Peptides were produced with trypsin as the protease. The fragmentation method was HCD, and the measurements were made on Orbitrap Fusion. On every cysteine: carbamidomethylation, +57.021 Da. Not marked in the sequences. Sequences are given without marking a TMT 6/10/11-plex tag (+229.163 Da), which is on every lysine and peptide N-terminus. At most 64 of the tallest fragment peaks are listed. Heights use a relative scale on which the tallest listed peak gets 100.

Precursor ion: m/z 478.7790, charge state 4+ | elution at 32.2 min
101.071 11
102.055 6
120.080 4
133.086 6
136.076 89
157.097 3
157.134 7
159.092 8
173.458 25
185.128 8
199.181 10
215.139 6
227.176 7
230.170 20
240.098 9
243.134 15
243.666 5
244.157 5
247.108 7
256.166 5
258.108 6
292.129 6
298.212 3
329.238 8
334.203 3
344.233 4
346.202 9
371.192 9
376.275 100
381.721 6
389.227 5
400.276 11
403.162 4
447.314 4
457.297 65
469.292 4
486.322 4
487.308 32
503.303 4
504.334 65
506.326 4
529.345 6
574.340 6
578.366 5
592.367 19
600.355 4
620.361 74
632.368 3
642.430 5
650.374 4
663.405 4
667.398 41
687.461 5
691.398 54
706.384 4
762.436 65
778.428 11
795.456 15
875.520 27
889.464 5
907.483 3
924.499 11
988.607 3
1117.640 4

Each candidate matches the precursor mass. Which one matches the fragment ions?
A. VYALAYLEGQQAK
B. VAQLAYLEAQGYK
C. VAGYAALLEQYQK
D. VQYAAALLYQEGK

Option C.

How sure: 0.99
Assigned peaks:
* 101.071 = imm. Q
* 102.055 = imm. E
* 136.076 = imm. Y
* 157.134 = internal-AL-CO
* 185.128 = internal-AL
* 199.181 = internal-LL-CO
* 215.139 = internal-LE-CO
* 227.176 = internal-LL
* 230.170 = tag ion
* 240.098 = internal-EQ-H2O
* 243.134 = internal-LE
* 244.157 = y2-NH3++
* 256.166 = internal-AAL
* 258.108 = internal-EQ
* 292.129 = internal-QY
* 298.212 = internal-ALL
* 329.238 = b1
* 334.203 = y3++
* 371.192 = internal-LEQ
* 376.275 = y1
* 400.276 = b2
* 457.297 = b3
* 486.322 = y2-H2O
* 487.308 = y2-NH3
* 504.334 = y2
* 592.367 = a4
* 620.361 = b4
* 650.374 = y3-NH3
* 663.405 = a5
* 667.398 = y3
* 691.398 = b5
* 762.436 = b6
* 778.428 = y4-NH3
* 795.456 = y4
* 875.520 = b7
* 924.499 = y5
* 988.607 = b8
* 1117.640 = b9